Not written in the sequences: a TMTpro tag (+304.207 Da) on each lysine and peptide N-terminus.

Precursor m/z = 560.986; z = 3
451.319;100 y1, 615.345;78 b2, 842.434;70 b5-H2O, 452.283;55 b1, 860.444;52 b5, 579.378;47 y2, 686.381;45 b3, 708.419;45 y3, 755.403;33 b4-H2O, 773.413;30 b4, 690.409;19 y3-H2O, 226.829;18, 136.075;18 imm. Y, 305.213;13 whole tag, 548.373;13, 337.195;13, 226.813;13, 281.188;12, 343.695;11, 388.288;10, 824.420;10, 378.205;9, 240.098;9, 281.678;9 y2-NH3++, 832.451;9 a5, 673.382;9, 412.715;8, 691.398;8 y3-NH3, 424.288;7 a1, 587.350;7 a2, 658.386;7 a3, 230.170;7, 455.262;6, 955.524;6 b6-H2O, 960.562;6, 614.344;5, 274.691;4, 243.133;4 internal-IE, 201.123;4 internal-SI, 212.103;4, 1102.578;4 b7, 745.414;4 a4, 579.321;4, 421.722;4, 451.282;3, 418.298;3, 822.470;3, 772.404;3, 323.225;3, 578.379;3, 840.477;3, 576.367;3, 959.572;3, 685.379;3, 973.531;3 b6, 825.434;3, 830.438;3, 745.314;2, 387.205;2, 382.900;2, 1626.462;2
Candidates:
1. FYASSIEQK (99%)
Modifications: only the fixed ones; Monoisotopic mass: 1679.9380 Da; Bond coverage: 8 of 8; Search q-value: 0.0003; Protein match: histidine kinase (kdpD, Q6MLZ7); Taxon: Bdellovibrio bacteriovorus; Neutral mass: 1679.936 Da; Order not shown by the fragments: none

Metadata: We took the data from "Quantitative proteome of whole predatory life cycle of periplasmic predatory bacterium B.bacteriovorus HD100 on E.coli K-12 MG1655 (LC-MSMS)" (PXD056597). Source species: Bdellovibrio bacteriovorus HD100. Sample details: strain: HD100 and K-12 MG1655; material: cell pellet; genotype: wild type; medium: Ca/HEPES buffer. Peptides were produced with trypsin as the protease. The instrument was Orbitrap Fusion Lumos.